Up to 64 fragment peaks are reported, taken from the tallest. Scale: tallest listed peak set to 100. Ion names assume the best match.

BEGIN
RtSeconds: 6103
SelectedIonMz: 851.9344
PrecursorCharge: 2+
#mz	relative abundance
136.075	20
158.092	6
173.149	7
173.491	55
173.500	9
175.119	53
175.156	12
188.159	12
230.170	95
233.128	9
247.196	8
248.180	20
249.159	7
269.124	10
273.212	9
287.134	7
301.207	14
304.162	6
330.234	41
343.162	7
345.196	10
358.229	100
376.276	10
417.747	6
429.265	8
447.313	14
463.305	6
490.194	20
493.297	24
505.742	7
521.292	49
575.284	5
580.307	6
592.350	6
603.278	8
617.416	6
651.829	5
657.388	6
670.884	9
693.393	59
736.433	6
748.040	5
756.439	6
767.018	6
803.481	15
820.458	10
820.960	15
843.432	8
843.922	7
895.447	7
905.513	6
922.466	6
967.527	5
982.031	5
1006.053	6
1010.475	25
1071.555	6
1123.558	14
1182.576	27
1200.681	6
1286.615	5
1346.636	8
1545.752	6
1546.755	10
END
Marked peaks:
  175.119 y1 +R
  304.162 y2 +E
  580.307 y4 +YL
  693.393 y5 +L
  922.466 y7 +ND
  1182.576 y9 +PY
  358.229 b1 +(tmt)-Q
  521.292 b2 +Y
  895.447 b5 +PYN
  1010.475 b6 +D
  1123.558 b7 +L
  1286.615 b8 +Y
  158.092 y1-NH3
  287.134 y2-NH3
  330.234 a1
  493.297 a2
  343.162 internal NDL
  490.194 internal PYND
  603.278 internal PYNDL
  136.075 Y immonium
  230.170 tag ion
Putative IDs:
1. (tmt)-QYPYNDLYLER, 0.99
Modified residues: a TMT 6/10/11-plex tag on the N-terminus
Chemical formula: C76[13C]4H116N17[15N]O23
Calculated mass: 1701.8565 Da
Precursor mass error: -1.3 ppm
Intensity explained: 59%
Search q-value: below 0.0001
Neutral mass: 1701.854 Da
Order taken from the database: P3-Y4

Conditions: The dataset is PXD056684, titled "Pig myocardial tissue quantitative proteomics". The sample was obtained from Sus scrofa domesticus. Sample details: strain: Large White; material: myocardial tissue. Cleavage enzyme: trypsin. Precursors were fragmented using HCD; instrument: Orbitrap Fusion.